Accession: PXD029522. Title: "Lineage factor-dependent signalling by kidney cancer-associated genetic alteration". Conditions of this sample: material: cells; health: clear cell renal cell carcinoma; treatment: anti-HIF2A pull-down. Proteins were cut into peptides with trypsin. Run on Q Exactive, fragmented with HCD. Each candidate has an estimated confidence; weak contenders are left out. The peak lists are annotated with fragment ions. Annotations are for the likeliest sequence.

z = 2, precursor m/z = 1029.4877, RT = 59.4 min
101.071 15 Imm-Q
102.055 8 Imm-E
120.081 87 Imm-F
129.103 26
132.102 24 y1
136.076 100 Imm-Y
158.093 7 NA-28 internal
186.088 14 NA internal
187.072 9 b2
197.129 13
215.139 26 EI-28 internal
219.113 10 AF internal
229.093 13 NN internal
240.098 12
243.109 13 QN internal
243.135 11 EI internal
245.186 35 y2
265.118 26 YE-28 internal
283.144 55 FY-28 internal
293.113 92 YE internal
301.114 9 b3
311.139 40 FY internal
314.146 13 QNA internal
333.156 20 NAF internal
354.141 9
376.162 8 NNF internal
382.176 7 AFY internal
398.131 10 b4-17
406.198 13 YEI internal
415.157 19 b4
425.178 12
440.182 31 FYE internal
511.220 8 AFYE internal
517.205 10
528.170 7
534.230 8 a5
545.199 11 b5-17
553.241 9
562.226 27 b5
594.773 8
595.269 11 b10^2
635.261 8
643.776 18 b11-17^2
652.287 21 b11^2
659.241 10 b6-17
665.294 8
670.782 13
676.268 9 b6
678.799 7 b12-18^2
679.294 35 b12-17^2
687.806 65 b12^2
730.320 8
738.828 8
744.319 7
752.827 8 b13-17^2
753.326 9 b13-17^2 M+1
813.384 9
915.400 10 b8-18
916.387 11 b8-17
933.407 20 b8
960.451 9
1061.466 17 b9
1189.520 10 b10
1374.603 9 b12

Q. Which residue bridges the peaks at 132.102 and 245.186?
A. The interval measures 113.084 and matches leucine or isoleucine (L/I), residue mass 113.084.

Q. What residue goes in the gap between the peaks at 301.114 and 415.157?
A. The residue matching the gap of 114.043 is asparagine (N), residue mass 114.043.

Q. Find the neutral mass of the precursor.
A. Computed: 2056.961 Da. Method: (m/z − 1.00728) × 2.

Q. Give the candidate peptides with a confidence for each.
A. ADNNFNKEQQNAFYEIL, probability 99%

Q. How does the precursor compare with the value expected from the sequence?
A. Expected m/z 1029.4818; deviation +5.7 ppm.